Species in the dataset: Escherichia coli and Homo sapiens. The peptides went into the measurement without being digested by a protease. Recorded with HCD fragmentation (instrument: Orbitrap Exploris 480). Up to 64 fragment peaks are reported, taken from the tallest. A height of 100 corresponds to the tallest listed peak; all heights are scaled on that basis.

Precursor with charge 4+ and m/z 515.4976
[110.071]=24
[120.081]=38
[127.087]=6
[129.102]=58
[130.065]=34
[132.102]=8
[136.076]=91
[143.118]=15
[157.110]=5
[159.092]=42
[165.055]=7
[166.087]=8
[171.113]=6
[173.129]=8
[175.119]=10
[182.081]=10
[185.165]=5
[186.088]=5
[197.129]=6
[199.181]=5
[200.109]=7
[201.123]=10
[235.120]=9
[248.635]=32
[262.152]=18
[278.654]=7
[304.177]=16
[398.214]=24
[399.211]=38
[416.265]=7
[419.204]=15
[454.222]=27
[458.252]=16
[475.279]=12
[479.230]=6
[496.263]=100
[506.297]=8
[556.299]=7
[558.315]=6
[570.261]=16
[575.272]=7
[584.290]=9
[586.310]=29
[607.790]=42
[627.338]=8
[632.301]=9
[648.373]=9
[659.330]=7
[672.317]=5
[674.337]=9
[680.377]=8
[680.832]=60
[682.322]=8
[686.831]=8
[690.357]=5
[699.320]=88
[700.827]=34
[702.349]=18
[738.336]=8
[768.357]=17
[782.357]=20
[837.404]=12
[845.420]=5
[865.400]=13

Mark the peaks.
175.119: y1 +R, 262.152: y2 +S, 399.211: y3 +H, 200.109: y3 2+, 496.263: y4 +P, 248.635: y4 2+, 659.330: y5 +Y, 632.301: y9 2+, 680.832: y10 2+ +P, 454.222: y10 3+, 738.336: y11 2+ +D, 398.214: b4, 584.290: b5 +W, 699.320: b6 +D, 607.790: b10 2+, 700.827: b11 2+ +W, 782.357: b12 2+ +Y, 157.110: y1-H2O, 479.230: y4-NH3, 672.317: y10-NH3 2+, 556.299: a5, 235.120: internal PH, 304.177: internal FR, 419.204: internal FRD, 865.400: internal PFRDWY, 110.071: imm H, 120.081: imm F, 136.076: imm Y, 159.092: imm W

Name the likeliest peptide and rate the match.
  RGPSWDPFRDWYPHSR, probability 0.99

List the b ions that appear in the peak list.
b4, b5, b6, b10, b11 and b12.